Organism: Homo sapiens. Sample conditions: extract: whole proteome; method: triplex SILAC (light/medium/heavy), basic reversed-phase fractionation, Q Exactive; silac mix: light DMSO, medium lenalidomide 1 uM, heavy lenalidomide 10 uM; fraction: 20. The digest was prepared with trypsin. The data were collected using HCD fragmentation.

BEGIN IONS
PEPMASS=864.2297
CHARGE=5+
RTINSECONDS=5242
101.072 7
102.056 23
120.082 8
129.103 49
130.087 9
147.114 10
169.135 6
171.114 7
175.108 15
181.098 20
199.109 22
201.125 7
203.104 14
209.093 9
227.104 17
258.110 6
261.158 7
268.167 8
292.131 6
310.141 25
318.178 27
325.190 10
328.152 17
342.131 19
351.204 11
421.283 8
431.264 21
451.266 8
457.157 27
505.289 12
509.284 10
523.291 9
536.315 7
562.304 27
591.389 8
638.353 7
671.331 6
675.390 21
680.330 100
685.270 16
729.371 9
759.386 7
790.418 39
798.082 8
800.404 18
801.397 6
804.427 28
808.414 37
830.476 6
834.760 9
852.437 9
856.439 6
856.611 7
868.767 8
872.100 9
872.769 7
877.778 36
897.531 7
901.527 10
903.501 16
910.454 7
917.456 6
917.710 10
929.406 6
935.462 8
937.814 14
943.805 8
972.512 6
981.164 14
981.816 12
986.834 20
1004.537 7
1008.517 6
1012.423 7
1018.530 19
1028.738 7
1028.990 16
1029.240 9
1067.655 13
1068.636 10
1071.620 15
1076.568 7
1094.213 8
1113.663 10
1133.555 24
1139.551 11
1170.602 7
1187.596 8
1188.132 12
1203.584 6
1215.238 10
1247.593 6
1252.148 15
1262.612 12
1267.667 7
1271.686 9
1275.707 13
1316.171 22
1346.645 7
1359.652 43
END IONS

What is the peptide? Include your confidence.
KIFDIDEAEEGVKDLKIESDVQEPTEPEDDLDIMLGNK
Probability correct: 0.99

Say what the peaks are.
| m/z | ion |
|---|---|
| 101.072 | Q immonium |
| 102.056 | E immonium |
| 120.082 | F immonium |
| 129.103 | y1-H2O |
| 130.087 | y1-NH3 |
| 147.114 | y1 |
| 261.158 | y2 |
| 310.141 | EPT-H2O internal |
| 318.178 | y3 |
| 328.152 | EPT internal |
| 342.131 | PED internal |
| 431.264 | y4 |
| 457.157 | PEDD internal |
| 562.304 | y5 |
| 671.331 | y12-H2O++ |
| 675.390 | y6 |
| 680.330 | y12++ |
| 685.270 | PEDDLD internal |
| 729.371 | b13-NH3++ |
| 790.418 | y7 |
| 834.760 | b22+++ |
| 877.778 | b23+++ |
| 903.501 | y8 |
| 943.805 | b25+++ |
| 986.834 | b26+++ |
| 1018.530 | y9 |
| 1133.555 | y10 |
| 1247.593 | b11 |
| 1262.612 | y11 |
| 1316.171 | b23++ |
| 1346.645 | b12 |
| 1359.652 | y12 |